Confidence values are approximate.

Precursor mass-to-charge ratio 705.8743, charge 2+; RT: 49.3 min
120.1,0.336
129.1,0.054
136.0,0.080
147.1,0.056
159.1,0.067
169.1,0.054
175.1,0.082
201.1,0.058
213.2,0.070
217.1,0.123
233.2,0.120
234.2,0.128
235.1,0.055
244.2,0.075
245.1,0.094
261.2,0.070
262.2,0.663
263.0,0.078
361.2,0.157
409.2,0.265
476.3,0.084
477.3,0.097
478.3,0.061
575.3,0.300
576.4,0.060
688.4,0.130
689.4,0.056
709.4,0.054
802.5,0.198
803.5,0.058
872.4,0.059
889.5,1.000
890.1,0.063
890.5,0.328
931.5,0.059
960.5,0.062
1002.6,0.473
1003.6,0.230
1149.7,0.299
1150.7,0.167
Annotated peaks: 175.1 -> y1; 234.2 -> a2; 244.2 -> b2-H2O; 245.1 -> b2-NH3; 262.2 -> b2; 361.2 -> y3; 409.2 -> b3; 476.3 -> y4; 575.3 -> y5; 576.4 -> y5 isotope; 688.4 -> y6; 689.4 -> y6 isotope; 802.5 -> y7; 803.5 -> y7 isotope; 872.4 -> y8-NH3; 889.5 -> y8; 1002.6 -> y9; 1003.6 -> y9 isotope; 1149.7 -> y10; 1150.7 -> y10 isotope
Proposed sequence: FNFISNIVDSVR [99%]
Molecular formula: C64H99N17O19
Calculated monoisotopic mass: 1409.7303 Da
Bond coverage: 9 of 11
Protein: UDP-N-acetylglucosamine 2-epimerase domain-containing protein (Nmar_0147, A9A1S6)
Species: Nitrosopumilus maritimus

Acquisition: The sample material stems from Nitrosopumilus maritimus SCM1. Experimental condition: strain: SCM1; material: whole cells; medium: trace metal clean medium with 1 mM ammonia. Protease used: trypsin. Instrument of acquisition: Orbitrap Fusion. Fragment tolerance: 0.5 m/z.